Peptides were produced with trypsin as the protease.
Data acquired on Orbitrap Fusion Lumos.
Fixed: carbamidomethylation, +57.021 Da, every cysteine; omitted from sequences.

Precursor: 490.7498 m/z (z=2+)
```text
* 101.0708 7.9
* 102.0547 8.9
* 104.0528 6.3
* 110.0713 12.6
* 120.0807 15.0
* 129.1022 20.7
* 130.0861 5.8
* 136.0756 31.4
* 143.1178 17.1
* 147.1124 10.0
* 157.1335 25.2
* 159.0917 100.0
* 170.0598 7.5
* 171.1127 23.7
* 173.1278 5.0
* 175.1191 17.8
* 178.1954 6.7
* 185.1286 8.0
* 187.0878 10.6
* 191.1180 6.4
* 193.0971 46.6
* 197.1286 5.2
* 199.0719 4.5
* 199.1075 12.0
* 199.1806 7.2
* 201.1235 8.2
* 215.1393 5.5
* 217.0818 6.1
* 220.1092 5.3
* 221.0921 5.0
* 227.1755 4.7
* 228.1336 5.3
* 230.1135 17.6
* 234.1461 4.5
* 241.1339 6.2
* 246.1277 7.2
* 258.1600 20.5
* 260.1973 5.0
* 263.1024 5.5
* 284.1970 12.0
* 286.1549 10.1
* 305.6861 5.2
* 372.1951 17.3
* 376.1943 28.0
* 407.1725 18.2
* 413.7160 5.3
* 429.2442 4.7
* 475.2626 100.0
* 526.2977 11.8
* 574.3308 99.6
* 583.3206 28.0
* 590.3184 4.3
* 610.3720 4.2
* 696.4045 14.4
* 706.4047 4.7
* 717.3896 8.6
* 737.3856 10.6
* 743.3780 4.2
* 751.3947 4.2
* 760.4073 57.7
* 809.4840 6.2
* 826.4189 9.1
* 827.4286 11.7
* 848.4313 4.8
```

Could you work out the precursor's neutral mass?
Evaluating 2 × (m/z − 1.00728) gives 979.485 Da.

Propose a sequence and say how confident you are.
GYWVVSNR - 0.98

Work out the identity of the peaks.
175.12 [y1 +R]; 376.19 [y3 +SN]; 475.26 [y4 +V]; 574.33 [y5 +V]; 760.41 [y6 +W]; 221.09 [b2 +GY]; 407.17 [b3 +W]; 743.38 [y6-NH3]; 372.20 [y6-NH3++]; 193.10 [a2]; 258.16 [int. WV-CO]; 286.15 [int. WV]; 136.08 [Imm-Y]; 159.09 [Imm-W]

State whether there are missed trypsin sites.
It has none.

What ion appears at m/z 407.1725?
The peak at m/z 407.1725 is the ion b3, which here means the first 3 residues (GYW), charge 1+.